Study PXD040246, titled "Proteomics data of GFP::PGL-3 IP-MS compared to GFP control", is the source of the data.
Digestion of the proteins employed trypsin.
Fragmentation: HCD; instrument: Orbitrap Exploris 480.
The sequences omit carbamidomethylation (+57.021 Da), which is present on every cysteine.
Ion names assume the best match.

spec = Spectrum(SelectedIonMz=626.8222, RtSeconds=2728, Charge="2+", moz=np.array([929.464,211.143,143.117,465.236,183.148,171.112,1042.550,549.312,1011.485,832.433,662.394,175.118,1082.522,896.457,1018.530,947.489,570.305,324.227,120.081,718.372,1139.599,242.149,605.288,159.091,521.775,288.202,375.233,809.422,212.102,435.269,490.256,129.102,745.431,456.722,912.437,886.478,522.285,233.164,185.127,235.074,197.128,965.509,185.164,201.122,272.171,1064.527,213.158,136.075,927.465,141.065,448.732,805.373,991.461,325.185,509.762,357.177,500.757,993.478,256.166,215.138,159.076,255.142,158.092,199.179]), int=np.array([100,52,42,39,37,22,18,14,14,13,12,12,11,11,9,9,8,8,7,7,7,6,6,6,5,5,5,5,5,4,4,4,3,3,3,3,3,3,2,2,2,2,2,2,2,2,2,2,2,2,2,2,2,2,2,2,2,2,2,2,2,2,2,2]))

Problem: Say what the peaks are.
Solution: 175.118: y1 | 288.202: y2 | 435.269: y3 | 549.312: y4 | 662.394: y5 | 809.422: y6 | 896.457: y7 | 448.732: y7++ | 1011.485: y8 | 1082.522: y9 | 171.112: b2 | 242.149: b3 | 357.177: b4 | 158.092: y1-NH3 | 745.431: y6-CH4SO | 947.489: y8-CH4SO | 993.478: y8-H2O | 1018.530: y9-CH4SO | 1064.527: y9-H2O | 143.117: a2 | 120.081: imm F

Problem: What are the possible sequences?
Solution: GLADSM[Oxidation]INFLR 0.99

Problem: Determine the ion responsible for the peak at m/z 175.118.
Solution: What appears at m/z 175.118 is y1, namely the last residue (R), charge 1+.

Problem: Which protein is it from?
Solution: Protein simr-1 (simr-1, O01477), residues 632 to 642.